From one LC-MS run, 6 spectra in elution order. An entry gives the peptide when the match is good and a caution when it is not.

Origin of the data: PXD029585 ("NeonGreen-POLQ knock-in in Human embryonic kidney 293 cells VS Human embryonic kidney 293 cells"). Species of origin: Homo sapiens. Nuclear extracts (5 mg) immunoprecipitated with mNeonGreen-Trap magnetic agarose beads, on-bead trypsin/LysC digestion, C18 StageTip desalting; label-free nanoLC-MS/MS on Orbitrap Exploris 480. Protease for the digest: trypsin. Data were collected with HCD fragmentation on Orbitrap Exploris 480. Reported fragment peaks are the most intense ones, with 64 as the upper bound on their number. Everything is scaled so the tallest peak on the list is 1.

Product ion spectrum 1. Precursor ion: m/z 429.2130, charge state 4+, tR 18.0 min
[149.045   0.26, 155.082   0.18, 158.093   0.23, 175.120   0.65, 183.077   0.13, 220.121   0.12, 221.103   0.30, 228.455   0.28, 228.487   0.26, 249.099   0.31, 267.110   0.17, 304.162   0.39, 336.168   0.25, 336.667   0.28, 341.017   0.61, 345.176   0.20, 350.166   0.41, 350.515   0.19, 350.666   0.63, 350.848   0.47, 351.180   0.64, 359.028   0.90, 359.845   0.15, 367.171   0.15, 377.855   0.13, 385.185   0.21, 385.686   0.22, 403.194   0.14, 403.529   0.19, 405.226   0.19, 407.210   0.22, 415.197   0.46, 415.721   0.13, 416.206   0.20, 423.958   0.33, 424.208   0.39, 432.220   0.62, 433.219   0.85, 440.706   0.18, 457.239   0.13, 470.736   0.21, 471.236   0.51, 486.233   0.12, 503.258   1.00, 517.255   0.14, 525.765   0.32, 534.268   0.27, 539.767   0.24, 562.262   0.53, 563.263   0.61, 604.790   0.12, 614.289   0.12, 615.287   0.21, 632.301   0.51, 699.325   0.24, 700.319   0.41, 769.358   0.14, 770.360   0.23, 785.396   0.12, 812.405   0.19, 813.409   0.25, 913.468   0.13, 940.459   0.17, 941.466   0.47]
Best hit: RDGGPPPPGPGPAEEGAR
Confidence: likely, 65%
Alternative assignments: RDGGPPPPGPGPEAEGAR (unlikely, 5%)
Labelled peaks (top candidate): 175.120 is y1, 432.220 is y4, 632.301 is y6, 940.459 is y10, 470.736 is y10++, 416.206 is b9++, 770.360 is b17++, 158.093 is y1-NH3, 415.197 is y4-NH3, 614.289 is y6-H2O, 769.358 is y8-NH3, 433.219 is y9-H2O++, 563.263 is b6-NH3, 813.409 is b9-H2O, 407.210 is b9-H2O++

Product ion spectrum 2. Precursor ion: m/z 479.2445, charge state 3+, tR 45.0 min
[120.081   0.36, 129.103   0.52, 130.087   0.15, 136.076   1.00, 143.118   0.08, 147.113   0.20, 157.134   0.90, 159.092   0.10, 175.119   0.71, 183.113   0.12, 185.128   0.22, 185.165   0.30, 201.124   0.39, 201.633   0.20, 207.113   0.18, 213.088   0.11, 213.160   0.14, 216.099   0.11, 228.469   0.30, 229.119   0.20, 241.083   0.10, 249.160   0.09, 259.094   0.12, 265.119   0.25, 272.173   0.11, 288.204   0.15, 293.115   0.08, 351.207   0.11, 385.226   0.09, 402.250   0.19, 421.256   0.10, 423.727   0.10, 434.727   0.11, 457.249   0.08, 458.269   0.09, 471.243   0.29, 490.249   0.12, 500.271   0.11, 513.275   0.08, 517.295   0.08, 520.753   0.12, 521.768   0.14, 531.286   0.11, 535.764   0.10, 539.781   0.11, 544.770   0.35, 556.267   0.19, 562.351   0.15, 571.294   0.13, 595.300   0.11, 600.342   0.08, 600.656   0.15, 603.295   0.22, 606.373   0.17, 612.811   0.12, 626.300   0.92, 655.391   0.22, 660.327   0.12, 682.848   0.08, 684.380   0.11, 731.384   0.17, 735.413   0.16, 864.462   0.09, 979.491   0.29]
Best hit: unassigned

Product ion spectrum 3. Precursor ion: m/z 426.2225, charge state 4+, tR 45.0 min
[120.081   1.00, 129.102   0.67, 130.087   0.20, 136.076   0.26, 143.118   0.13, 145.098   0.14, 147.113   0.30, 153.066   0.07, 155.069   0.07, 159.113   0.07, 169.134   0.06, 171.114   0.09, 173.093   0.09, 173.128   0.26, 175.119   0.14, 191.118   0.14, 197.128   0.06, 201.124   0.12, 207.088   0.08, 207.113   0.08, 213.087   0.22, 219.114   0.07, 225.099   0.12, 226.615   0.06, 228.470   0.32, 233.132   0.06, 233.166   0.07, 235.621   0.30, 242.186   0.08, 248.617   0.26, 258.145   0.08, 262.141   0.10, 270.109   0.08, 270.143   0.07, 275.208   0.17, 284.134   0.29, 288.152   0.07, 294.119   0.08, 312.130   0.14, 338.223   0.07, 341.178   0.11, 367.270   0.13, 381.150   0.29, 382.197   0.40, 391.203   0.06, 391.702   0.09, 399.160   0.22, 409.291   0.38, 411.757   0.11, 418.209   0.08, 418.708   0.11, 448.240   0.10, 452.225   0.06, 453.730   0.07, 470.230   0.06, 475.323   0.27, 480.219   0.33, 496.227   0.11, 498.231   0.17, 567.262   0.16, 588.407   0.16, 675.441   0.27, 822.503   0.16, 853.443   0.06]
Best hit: unknown

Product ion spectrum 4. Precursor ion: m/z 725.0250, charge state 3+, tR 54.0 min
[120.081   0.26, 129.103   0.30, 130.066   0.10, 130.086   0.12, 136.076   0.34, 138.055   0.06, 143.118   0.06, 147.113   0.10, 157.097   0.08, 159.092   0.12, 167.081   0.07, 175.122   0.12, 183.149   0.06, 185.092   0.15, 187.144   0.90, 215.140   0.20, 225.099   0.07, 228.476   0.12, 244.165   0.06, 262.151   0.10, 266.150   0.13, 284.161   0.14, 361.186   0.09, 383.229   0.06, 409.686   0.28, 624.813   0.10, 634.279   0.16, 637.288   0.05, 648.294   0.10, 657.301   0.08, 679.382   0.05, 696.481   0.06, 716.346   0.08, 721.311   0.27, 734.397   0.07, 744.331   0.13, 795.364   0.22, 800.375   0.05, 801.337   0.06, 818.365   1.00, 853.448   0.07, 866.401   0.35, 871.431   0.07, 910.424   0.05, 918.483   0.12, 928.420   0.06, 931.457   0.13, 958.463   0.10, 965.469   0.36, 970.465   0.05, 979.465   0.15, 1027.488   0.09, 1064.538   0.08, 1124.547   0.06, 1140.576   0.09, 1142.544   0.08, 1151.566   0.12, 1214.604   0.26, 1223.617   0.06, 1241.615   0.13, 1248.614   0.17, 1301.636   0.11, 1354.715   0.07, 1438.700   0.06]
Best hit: no reliable match
Some peaks fit a peptide that may have been co-isolated: TTPSVVAFTADGER, charge 2, m/z 725.86; its peaks: 361.186 is y3, 648.294 is y6, 795.364 is y7, 866.401 is y8, 965.469 is y9, 1064.538 is y10, 1151.566 is y11, 1248.614 is y12

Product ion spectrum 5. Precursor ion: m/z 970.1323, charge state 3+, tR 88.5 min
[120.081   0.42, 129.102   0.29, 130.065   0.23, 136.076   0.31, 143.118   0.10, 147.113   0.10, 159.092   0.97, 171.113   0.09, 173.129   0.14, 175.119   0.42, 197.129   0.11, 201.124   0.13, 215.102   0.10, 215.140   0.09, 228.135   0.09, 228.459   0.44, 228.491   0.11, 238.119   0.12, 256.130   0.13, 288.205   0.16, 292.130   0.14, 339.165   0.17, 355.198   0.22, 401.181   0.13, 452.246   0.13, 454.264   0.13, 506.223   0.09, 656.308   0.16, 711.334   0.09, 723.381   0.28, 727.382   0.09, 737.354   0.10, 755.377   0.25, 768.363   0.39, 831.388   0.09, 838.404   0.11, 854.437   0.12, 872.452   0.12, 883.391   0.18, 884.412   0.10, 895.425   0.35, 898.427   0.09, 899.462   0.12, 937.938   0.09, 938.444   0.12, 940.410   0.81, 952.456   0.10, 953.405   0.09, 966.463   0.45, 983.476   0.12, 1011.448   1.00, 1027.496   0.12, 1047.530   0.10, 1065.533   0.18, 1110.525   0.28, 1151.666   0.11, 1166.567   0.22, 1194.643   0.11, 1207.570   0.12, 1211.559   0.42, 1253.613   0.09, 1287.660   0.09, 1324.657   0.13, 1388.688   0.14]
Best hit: no peptide assigned

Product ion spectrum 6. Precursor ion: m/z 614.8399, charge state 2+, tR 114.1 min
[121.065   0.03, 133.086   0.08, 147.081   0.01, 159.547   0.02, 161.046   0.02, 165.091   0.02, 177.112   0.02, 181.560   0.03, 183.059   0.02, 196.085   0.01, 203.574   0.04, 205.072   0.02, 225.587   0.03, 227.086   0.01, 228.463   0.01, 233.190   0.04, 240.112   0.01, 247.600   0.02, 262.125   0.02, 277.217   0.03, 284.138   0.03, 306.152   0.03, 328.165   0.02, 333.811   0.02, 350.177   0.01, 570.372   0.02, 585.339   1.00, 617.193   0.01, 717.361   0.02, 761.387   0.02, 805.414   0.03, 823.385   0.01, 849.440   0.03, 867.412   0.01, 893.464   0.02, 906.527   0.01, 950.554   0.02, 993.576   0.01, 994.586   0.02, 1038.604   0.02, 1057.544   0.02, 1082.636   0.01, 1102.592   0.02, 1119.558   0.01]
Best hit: unidentified